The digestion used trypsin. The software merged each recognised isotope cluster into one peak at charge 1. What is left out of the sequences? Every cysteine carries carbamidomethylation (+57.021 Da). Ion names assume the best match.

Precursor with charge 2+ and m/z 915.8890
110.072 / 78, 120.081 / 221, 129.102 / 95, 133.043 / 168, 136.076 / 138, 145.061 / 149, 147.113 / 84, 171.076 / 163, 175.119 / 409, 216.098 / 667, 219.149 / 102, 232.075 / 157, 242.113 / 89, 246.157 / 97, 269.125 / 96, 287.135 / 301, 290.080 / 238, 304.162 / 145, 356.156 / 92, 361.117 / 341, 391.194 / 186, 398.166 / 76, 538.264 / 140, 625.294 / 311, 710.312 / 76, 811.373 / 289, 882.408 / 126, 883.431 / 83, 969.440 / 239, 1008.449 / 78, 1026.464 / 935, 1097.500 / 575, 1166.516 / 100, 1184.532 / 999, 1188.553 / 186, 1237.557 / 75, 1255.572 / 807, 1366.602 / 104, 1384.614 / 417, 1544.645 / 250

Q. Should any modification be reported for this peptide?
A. Nope.

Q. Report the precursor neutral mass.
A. The expression (m/z − 1.00728) × 2 evaluates to 1829.763 Da.

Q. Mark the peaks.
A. 175.12: y1 +R, 304.16: y2 +E, 391.19: y3 +S, 538.26: y4 +F, 625.29: y5 +S, 811.37: y6 +W, 882.41: y7 +A, 969.44: y8 +S, 1026.46: y9 +G, 1097.50: y10 +A, 1184.53: y11 +S, 1255.57: y12 +A, 1384.61: y13 +E, 1544.65: y14 +C, 145.06: b2 +SG, 216.10: b3 +A, 287.14: b4 +A, 1008.45: y9-H2O, 1166.52: y11-H2O, 1237.56: y12-H2O, 1366.60: y13-H2O, 269.13: b4-H2O, 232.08: int AC, 290.08: int CE, 361.12: int ACE, 120.08: Imm-F, 133.04: Imm-C(cam)

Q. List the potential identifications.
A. SGAACEASAGSAWSFSER (almost certain)

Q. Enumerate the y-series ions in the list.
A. y1, y2, y3, y4, y5, y6, y7, y8, y9, y10, y11, y12, y13 and y14.

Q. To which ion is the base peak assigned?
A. mz=1184.532; ion=y11; description=the last 11 residues (SAGSAWSFSER), charge 1+

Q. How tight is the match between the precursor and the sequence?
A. theoretical_mz=915.8892; error=-0.2 ppm.

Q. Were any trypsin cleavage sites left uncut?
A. No, none.